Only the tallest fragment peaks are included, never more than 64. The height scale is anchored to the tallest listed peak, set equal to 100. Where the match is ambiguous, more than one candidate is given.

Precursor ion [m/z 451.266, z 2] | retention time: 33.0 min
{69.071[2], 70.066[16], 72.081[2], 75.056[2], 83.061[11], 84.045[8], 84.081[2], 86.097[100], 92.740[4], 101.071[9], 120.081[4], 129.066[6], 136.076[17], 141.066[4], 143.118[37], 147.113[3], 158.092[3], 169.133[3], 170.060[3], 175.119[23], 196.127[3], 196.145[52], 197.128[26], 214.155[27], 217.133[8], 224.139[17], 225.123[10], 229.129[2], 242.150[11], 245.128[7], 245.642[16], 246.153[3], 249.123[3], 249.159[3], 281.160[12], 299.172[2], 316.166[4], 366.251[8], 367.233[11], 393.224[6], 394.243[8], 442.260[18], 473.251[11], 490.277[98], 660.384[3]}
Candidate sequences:
1) QLGIPFAR (prob. 0.99)
Molecular formula: C42H68N12O10; Monoisotopic mass: 900.5181 Da; Intensity explained: 68%
Assignments:
{69.071[2] (?), 70.066[16] (imm(P)), 72.081[2] (?), 75.056[2] (?), 83.061[11] (?), 84.045[8] (imm(Q-NH3)), 84.081[2] (?), 86.097[100] (imm(L/I)), 92.740[4] (?), 101.071[9] (a1), 120.081[4] (imm(F)), 129.066[6] (?), 136.076[17] (?), 141.066[4] (?), 143.118[37] (?), 147.113[3] (?), 158.092[3] (y1-NH3), 169.133[3] (?), 170.060[3] (?), 175.119[23] (y1), 196.127[3] (?), 196.145[52] (?), 197.128[26] (?), 214.155[27] (a2), 217.133[8] (int. PF-CO), 224.139[17] (b2-H2O), 225.123[10] (b2-NH3), 229.129[2] (y2-NH3), 242.150[11] (b2), 245.128[7] (int. PF), 245.642[16] (y4++), 246.153[3] (y2), 249.123[3] (?), 249.159[3] (?), 281.160[12] (b3-H2O), 299.172[2] (b3), 316.166[4] (int. PFA), 366.251[8] (?), 367.233[11] (?), 393.224[6] (y3), 394.243[8] (b4-H2O), 442.260[18] (prec-H2O++), 473.251[11] (y4-NH3), 490.277[98] (y4), 660.384[3] (y6)}

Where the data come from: Origin (species): Salmonella enterica subsp. enterica serovar Cerro. Recorded for this sample: strain: Cerro 87; material: cell lysate pull-down; medium: LB; treatment: PT-modified DNA probe B12 pull-down. Proteins were digested with trypsin. Instrument | Q Exactive.